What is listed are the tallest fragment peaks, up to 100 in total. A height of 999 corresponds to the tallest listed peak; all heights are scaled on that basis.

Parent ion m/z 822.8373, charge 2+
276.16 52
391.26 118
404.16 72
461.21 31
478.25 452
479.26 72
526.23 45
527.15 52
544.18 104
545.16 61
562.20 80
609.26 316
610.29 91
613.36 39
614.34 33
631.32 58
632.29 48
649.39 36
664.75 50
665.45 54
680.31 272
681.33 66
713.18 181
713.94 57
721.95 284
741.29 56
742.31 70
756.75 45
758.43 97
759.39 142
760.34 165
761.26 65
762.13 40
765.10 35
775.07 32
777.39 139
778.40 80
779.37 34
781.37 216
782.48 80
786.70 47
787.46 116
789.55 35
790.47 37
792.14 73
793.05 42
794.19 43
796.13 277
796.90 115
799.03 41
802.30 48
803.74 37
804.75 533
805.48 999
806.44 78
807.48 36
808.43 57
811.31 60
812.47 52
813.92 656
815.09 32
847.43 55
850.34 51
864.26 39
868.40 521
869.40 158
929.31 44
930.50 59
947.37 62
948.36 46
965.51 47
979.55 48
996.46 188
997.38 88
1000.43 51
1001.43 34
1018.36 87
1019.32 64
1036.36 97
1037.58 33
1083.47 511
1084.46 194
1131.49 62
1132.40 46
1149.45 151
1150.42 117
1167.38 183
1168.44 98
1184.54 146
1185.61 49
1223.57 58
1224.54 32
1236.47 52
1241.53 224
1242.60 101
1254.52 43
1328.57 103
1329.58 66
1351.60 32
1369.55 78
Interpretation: DSNSGTSQSTAMSDEK [almost certain]
Modifications: none; Theoretical neutral mass: 1643.6581 Da; Matched intensity: 61%; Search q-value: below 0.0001; Observed mass: 1643.660 Da
Labelled peaks:
- 276.16: y2
- 391.26: y3
- 478.25: y4
- 609.26: y5
- 680.31: y6
- 781.37: y7
- 868.40: y8
- 996.46: y9
- 1083.47: y10
- 1184.54: y11
- 1241.53: y12
- 1328.57: y13
- 721.95: y14^2
- 404.16: b4
- 562.20: b6
- 649.39: b7
- 777.39: b8
- 864.26: b9
- 965.51: b10
- 1036.36: b11
- 1167.38: b12
- 1254.52: b13
- 1369.55: b14
- 850.34: y8-H2O
- 1223.57: y12-H2O
- 544.18: b6-H2O
- 631.32: b7-H2O
- 759.39: b8-H2O
- 760.34: b8-NH3
- 947.37: b10-H2O
- 1018.36: b11-H2O
- 1149.45: b12-H2O
- 1236.47: b13-H2O
- 1351.60: b14-H2O
- 813.92: precursor-H2O^2
- 479.26: y4 isotope
- 610.29: y5 isotope
- 681.33: y6 isotope
- 761.26: b8-NH3 isotope
- 778.40: b8 isotope
- 782.48: y7 isotope
- 869.40: y8 isotope
- 997.38: y9 isotope
- 1084.46: y10 isotope
- 1168.44: b12 isotope
- 1185.61: y11 isotope
- 1242.60: y12 isotope
- 1329.58: y13 isotope

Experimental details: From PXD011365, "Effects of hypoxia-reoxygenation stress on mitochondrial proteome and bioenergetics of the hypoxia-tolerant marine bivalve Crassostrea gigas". Derived from Magallana gigas. Sample details: material: gill mitochondria; extract: phosphoprotein-enriched mitochondrial proteins. Peptides were produced with trypsin as the protease. Fragment masses are of low resolution, good to about 0.5 m/z.